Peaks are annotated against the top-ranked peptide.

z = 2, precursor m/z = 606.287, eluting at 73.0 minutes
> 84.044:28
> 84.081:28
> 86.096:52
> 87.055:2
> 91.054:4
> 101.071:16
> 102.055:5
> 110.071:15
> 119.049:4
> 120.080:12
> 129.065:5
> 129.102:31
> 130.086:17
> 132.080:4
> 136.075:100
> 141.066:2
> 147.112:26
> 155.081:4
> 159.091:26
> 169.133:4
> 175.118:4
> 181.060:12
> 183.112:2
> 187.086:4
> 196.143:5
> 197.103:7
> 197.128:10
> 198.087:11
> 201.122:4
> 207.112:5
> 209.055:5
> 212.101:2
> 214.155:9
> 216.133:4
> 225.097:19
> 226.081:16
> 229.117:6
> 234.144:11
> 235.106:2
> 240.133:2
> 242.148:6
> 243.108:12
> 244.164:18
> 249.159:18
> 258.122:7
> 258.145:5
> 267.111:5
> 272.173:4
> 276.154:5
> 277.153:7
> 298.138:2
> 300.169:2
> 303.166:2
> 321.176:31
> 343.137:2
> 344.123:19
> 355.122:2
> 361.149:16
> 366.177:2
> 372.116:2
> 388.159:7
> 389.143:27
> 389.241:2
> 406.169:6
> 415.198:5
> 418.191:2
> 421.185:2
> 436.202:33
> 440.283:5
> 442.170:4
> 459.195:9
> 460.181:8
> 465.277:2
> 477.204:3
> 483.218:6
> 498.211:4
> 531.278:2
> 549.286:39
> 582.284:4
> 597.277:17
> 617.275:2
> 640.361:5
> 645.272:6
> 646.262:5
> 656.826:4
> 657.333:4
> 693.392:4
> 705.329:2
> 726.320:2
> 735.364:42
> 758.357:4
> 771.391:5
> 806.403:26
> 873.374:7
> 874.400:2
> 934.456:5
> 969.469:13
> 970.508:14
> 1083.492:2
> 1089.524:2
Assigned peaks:
y1+ +K	147.112
y2+ +S	234.144
y3+ +S	321.176
y4+ +D	436.202
y5+ +L	549.286
y6+ +W	735.364
y7+ +A	806.403
y8+ +Y	969.469
b2+ +QN	243.108
b3+ +Y	406.169
b4+ +A	477.204
y1-H2O+	129.102
y1-NH3+	130.086
y2-H2O+	216.133
y3-H2O+	303.166
y4-H2O+	418.191
y5-H2O+	531.278
b2-H2O+	225.097
b2-NH3+	226.081
b3-H2O+	388.159
b3-NH3+	389.143
b4-H2O+	459.195
b4-NH3+	460.181
b5-H2O+	645.272
b5-NH3+	646.262
b6-H2O+	758.357
a1+	101.071
precursor-H2O++	597.277
internal LD-CO	201.122
internal YA-CO	207.112
internal LD	229.117
internal YA	235.106
internal AW	258.122
internal WL-CO	272.173
internal WL	300.169
internal WLD	415.198
internal YAW	421.185
Q-NH3 immonium	84.044
K-NH3 immonium	84.081
L/I immonium	86.096
N immonium	87.055
Y immonium	136.075
W immonium	159.091
First choice: QNYAWLDSSK
ID confidence: 99%
PTMs: none
Bonds covered: 8 of 9
Taxon: Mytilus edulis
Precursor neutral mass: 1210.559 Da

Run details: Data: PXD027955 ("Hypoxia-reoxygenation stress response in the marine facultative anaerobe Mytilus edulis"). The specimen is from Mytilus edulis. Experimental condition: material: digestive gland mitochondria; extract: phosphoprotein enrichment; treatment: hypoxia-reoxygenation (10 min anoxia, 15 min reoxygenation). Digested with trypsin. The instrument used was Q Exactive.